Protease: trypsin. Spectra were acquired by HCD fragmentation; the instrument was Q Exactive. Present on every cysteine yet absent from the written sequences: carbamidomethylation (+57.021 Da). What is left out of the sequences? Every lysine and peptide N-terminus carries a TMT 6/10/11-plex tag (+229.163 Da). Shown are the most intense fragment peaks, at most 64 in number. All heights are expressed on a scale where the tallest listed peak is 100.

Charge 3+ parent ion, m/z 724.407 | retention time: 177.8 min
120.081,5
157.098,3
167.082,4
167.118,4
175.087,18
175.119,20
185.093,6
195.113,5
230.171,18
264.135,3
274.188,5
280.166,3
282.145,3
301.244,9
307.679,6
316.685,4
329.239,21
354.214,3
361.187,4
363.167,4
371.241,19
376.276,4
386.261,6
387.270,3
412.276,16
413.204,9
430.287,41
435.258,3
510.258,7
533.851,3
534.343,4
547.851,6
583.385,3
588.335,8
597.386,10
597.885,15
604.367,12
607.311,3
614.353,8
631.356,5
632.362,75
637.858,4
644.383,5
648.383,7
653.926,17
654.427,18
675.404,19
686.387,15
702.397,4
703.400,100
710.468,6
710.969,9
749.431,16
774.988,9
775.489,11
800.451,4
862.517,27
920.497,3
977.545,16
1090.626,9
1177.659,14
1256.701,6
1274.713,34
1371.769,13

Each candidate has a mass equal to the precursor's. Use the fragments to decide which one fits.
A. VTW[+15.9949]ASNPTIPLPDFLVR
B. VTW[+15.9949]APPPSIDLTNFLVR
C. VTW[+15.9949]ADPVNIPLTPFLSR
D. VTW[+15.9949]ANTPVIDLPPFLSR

B (VTW[+15.9949]APPPSIDLTNFLVR). b and y ions matched: 8 for A, 19 for B, 5 for C and 5 for D.

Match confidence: strong, 90%
Annotation:
m/z 175.119: y1
m/z 274.188: y2
m/z 387.270: y3
m/z 534.343: y4
m/z 648.383: y5
m/z 749.431: y6
m/z 862.517: y7
m/z 977.545: y8
m/z 1090.626: y9
m/z 1177.659: y10
m/z 1274.713: y11
m/z 637.858: y11^2
m/z 1371.769: y12
m/z 686.387: y12^2
m/z 329.239: b1
m/z 430.287: b2
m/z 632.362: b3
m/z 703.400: b4
m/z 800.451: b5
m/z 631.356: y5-NH3
m/z 1256.701: y11-H2O
m/z 412.276: b2-H2O
m/z 614.353: b3-H2O
m/z 301.244: a1
m/z 604.367: a3
m/z 675.404: a4
m/z 157.098: internal PS-CO
m/z 167.082: internal PS-H2O
m/z 167.118: internal PP-CO
m/z 185.093: internal PS
m/z 195.113: internal PP
m/z 264.135: internal PPS-H2O
m/z 282.145: internal PPS
m/z 363.167: internal TNF
m/z 413.204: internal PSID
m/z 510.258: internal PPSID
m/z 607.311: internal PPPSID
m/z 120.081: imm. F
m/z 230.171: whole tag